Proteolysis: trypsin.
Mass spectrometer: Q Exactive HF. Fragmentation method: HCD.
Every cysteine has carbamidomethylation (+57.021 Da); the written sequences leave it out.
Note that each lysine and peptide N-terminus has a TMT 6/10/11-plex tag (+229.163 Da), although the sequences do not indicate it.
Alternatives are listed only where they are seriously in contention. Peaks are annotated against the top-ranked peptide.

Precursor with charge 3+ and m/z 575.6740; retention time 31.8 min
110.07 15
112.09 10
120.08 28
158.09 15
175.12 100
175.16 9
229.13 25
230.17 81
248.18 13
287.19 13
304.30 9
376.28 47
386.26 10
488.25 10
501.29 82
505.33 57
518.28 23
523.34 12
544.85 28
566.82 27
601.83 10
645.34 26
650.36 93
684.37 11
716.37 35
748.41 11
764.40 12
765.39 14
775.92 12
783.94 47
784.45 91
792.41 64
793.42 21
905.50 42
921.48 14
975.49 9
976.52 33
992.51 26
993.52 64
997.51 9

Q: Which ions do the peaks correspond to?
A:
mz,ion
376.28,y1 +K
523.34,y2 +F
505.33,y4²⁺ +KE
488.25,b2 +EE
716.37,b4 +LD
601.83,b6²⁺ +KE
120.08,F immonium
230.17,whole tag

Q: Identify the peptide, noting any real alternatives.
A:
* EELDKEFK, probable, 95%

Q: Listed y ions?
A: y1, y2 and y4.

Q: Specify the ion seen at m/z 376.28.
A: You are looking at y1 at m/z 376.28, which corresponds to the last residue (K), charge 1+.

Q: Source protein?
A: LSM family member 14B (Lsm14b, A0A0G2JZY0), residues 397 to 404.